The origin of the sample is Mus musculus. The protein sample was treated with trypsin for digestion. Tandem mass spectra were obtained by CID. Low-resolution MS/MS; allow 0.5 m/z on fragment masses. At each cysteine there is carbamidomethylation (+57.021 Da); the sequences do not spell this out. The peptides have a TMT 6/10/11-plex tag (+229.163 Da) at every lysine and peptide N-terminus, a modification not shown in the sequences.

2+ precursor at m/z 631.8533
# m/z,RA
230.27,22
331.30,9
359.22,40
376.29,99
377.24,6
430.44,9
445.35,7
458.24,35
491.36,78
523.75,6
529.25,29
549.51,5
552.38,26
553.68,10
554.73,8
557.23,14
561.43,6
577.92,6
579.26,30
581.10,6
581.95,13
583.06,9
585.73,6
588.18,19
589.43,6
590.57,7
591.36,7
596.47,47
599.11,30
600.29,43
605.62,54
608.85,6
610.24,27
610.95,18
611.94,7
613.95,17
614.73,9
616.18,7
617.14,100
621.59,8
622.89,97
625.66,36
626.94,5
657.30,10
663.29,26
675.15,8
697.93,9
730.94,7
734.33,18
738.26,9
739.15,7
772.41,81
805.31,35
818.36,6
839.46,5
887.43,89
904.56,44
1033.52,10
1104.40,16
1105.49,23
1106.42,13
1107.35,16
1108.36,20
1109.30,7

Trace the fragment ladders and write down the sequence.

The neutral mass calculated from the precursor m/z 631.8533 and charge 2+ is 1261.692 Da.

y series, C-terminal end first, starting from the mass of water plus a proton (19.018):
y1 376.29: +357.27 = K(+229.16)
y2 491.36: +115.07 = D
y4 663.29: +171.93 = a gap consistent with A + T, or D + G
y5 734.33: +71.04 = A
y6 805.31: +70.98 = A
y7 904.56: +99.25 = V
Gap from the last y ion to MH+: 358.14 = E with the terminal +229.16

b series, N-terminal end first, starting from the mass of a proton (1.007):
b1 359.22: +358.21 = E with the terminal +229.16
b2 458.24: +99.02 = V
b3 529.25: +71.01 = A
b4 600.29: +71.04 = A
b5 657.30: +57.01 = G
b6 772.41: +115.11 = D
b7 887.43: +115.02 = D
MH+ less water exceeds the last b ion by 357.26, corresponding to K(+229.16)

Assigned peptide EVAAGDDK, theoretical mass 1261.692 Da.

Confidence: 0.99
Peak annotations: 376.29 y_1, 622.89 parent-H2O(2+), 887.43 b_7, 772.41 b_6, 491.36 y_2, 904.56 y_7, 600.29 b_4, 359.22 b_1, 458.24 b_2, 805.31 y_6, 529.25 b_3, 663.29 y_4, 734.33 y_5, 657.30 b_5, 331.30 a_1, 430.44 a_2, 377.24 y_1 13C